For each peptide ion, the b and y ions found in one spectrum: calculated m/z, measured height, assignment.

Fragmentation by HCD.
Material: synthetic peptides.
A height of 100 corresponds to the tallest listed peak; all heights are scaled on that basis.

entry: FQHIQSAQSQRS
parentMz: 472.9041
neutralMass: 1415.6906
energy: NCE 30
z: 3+
mz_array: [106.050, 239.124, 262.151, 276.134, 303.154, 327.672, 371.188, 390.210, 406.706, 413.193, 477.242, 526.277, 571.289, 605.300, 654.336, 676.337, 741.368, 763.369, 812.405, 1004.512]
intensity_array: [7, 3, 7, 3, 2, 10, 10, 21, 5, 33, 100, 15, 6, 86, 11, 17, 11, 21, 8, 2]
label: ["y1", "y4 2+", "y2", "b2", "y5 2+", "b5 2+", "b6 2+", "y3", "b7 2+", "b3", "y4", "b4", "y10 2+", "y5", "b5", "y6", "b6", "y7", "b7", "y9"]

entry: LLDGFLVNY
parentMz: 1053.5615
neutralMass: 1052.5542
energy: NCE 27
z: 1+
mz_array: [227.175, 296.124, 342.202, 395.193, 399.224, 508.277, 546.292, 655.345, 659.376, 758.445, 827.393, 872.488, 940.477]
intensity_array: [5, 25, 2, 11, 7, 11, 100, 8, 49, 56, 11, 20, 11]
label: ["b2", "y2", "b3", "y3", "b4", "y4", "b5", "y5", "b6", "b7", "y7", "b8", "y8"]

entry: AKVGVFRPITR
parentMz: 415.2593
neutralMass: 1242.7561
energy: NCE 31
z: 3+
mz_array: [175.119, 200.139, 299.208, 395.240, 444.774, 473.285, 486.303, 522.819, 586.867]
intensity_array: [4, 9, 3, 2, 2, 46, 5, 100, 6]
label: ["y1", "b2", "b3", "y6 2+", "y7 2+", "y8 2+", "y4", "y9 2+", "y10 2+"]

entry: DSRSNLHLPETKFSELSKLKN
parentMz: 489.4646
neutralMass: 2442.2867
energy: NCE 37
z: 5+
mz_array: [133.061, 197.127, 203.066, 251.671, 261.156, 280.625, 295.187, 337.167, 351.729, 359.167, 374.240, 405.696, 416.250, 446.199, 459.766, 462.238, 502.335, 507.615, 509.263, 510.765, 533.301, 538.274, 560.242, 575.286, 589.367, 597.348, 625.810, 673.326, 689.857, 702.451, 760.920, 763.392, 810.385, 831.493, 918.525, 923.469, 1065.594, 1149.565]
intensity_array: [28, 2, 2, 2, 25, 1, 4, 1, 3, 3, 16, 100, 1, 3, 7, 38, 11, 4, 2, 6, 6, 1, 36, 18, 21, 4, 5, 76, 4, 9, 2, 2, 28, 4, 6, 27, 2, 1]
label: ["y1", "y5 3+", "b2", "y4 2+", "y2", "b5 2+", "y5 2+", "b6 2+", "y6 2+", "b3", "y3", "b7 2+", "y7 2+", "b4", "y8 2+", "b8 2+", "y4", "y13 3+", "b13 3+", "b9 2+", "y9 2+", "b14 3+", "b5", "b10 2+", "y5", "y10 2+", "b11 2+", "b6", "b12 2+", "y6", "y13 2+", "b13 2+", "b7", "y7", "y8", "b8", "y9", "b10"]

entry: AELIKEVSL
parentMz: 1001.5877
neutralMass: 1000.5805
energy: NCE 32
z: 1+
mz_array: [201.087, 219.134, 314.171, 427.255, 555.350, 575.340, 684.393, 688.424, 783.461, 801.508, 870.493]
intensity_array: [31, 2, 100, 27, 7, 29, 67, 5, 43, 2, 8]
label: ["b2", "y2", "b3", "b4", "b5", "y5", "b6", "y6", "b7", "y7", "b8"]

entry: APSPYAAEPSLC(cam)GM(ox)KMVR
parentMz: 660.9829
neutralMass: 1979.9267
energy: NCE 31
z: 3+
mz_array: [169.097, 175.119, 256.129, 274.187, 353.182, 369.193, 449.209, 505.751, 516.245, 587.282, 597.793, 658.320, 662.315, 680.358, 697.833, 733.352, 737.380, 787.362, 814.883, 863.410, 884.415, 897.410, 906.926, 1010.494, 1097.526, 1194.579, 1323.622, 1394.659, 1465.696]
intensity_array: [46, 16, 36, 2, 2, 6, 11, 8, 6, 6, 100, 2, 16, 3, 38, 71, 25, 11, 42, 47, 2, 24, 26, 7, 7, 58, 5, 4, 3]
label: ["b2", "y1", "b3", "y2", "b4", "y6 2+", "y7 2+", "y8 2+", "b5", "b6", "y10 2+", "b7", "y11 2+", "y5", "y12 2+", "y13 2+", "y6", "b8", "y14 2+", "y15 2+", "b9", "y7", "y16 2+", "y8", "y9", "y10", "y11", "y12", "y13"]

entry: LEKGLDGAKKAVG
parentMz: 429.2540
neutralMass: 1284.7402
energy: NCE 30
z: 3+
mz_array: [175.108, 243.134, 246.145, 251.671, 287.190, 315.700, 328.684, 371.229, 373.214, 374.240, 428.250, 429.756, 458.267, 502.335, 522.314, 541.334, 556.327, 573.372, 586.835, 630.393, 656.361, 745.420, 915.526]
intensity_array: [8, 21, 3, 2, 4, 46, 3, 3, 7, 10, 3, 11, 34, 8, 100, 4, 8, 3, 48, 11, 9, 10, 9]
label: ["y2", "b2", "y3", "y5 2+", "y6 2+", "y7 2+", "b6 2+", "b3", "y8 2+", "y4", "b4", "y9 2+", "y10 2+", "y5", "y11 2+", "b5", "b11 2+", "y6", "y12 2+", "y7", "b6", "y8", "y10"]

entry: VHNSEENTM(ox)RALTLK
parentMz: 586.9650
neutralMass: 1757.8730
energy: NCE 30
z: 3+
mz_array: [147.113, 237.135, 260.197, 351.178, 361.245, 532.300, 567.252, 596.821, 643.283, 661.343, 699.825, 704.859, 750.349, 761.880, 830.410]
intensity_array: [21, 73, 9, 9, 7, 3, 2, 5, 2, 3, 6, 22, 10, 100, 7]
label: ["y1", "b2", "y2", "b3", "y3", "y9 2+", "b5", "y10 2+", "b11 2+", "y11 2+", "b12 2+", "y12 2+", "b13 2+", "y13 2+", "y14 2+"]

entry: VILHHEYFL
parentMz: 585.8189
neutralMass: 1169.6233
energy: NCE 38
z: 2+
mz_array: [132.102, 213.160, 279.170, 365.206, 463.303, 600.362, 708.335, 729.404, 845.394, 892.468, 958.478]
intensity_array: [51, 47, 47, 23, 45, 54, 35, 100, 13, 44, 13]
label: ["y1", "b2", "y2", "b6 2+", "b4", "b5", "y5", "b6", "y6", "b7", "y7"]

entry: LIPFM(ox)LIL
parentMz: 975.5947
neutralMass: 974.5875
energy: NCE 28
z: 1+
mz_array: [227.175, 324.228, 471.297, 618.332, 652.374, 731.416, 749.427, 844.500, 862.511]
intensity_array: [4, 2, 3, 100, 1, 51, 67, 16, 5]
label: ["b2", "b3", "b4", "b5", "y5", "b6", "y6", "b7", "y7"]

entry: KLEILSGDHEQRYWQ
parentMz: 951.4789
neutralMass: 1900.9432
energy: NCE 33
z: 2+
mz_array: [147.076, 242.186, 333.156, 371.229, 484.313, 523.744, 597.397, 652.320, 653.284, 684.429, 703.873, 709.826, 766.368, 780.379, 785.405, 830.889, 856.477, 878.444, 887.431, 909.421, 1046.480, 1122.579, 1161.507, 1218.529, 1305.561, 1418.645, 1531.729]
intensity_array: [47, 33, 17, 63, 70, 10, 33, 27, 13, 13, 17, 23, 20, 57, 13, 27, 40, 43, 33, 33, 100, 7, 13, 43, 87, 43, 13]
label: ["y1", "b2", "y2", "b3", "b4", "y7 2+", "b5", "y4", "y10 2+", "b6", "b12 2+", "y11 2+", "y12 2+", "y5", "b13 2+", "y13 2+", "b8", "b14 2+", "y14 2+", "y6", "y7", "b10", "y8", "y9", "y10", "y11", "y12"]

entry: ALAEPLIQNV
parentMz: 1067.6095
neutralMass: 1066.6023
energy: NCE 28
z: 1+
mz_array: [185.128, 232.129, 256.166, 360.188, 385.208, 473.272, 482.261, 595.345, 683.409, 708.429, 812.451, 836.488, 883.488, 950.531]
intensity_array: [4, 3, 8, 15, 18, 9, 10, 49, 100, 43, 6, 15, 1, 5]
label: ["b2", "y2", "b3", "y3", "b4", "y4", "b5", "b6", "y6", "b7", "y7", "b8", "y8", "b9"]

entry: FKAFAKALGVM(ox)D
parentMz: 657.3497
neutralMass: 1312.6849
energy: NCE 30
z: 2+
mz_array: [134.045, 276.171, 281.080, 347.208, 375.197, 380.149, 437.170, 494.276, 517.313, 550.254, 565.313, 583.816, 590.831, 621.291, 693.408, 749.386, 764.445, 820.423, 877.529, 934.551, 967.492, 1033.619, 1038.529]
intensity_array: [7, 72, 82, 32, 19, 9, 9, 12, 9, 12, 9, 30, 12, 14, 7, 16, 9, 32, 21, 5, 33, 35, 100]
label: ["y1", "b2", "y2", "b3", "y7 2+", "y3", "y4", "b4", "b10 2+", "y5", "b5", "y11 2+", "b11 2+", "y6", "b6", "y7", "b7", "y8", "b8", "b9", "y9", "b10", "y10"]

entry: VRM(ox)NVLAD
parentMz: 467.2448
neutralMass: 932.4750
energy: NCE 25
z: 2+
mz_array: [134.045, 205.082, 259.131, 308.665, 318.166, 365.207, 400.726, 403.212, 517.255, 616.324, 729.408, 800.445, 834.414]
intensity_array: [19, 61, 1, 43, 6, 16, 12, 1, 8, 72, 100, 16, 1]
label: ["y1", "y2", "b4 2+", "b5 2+", "y3", "b6 2+", "b7 2+", "b3", "b4", "b5", "b6", "b7", "y7"]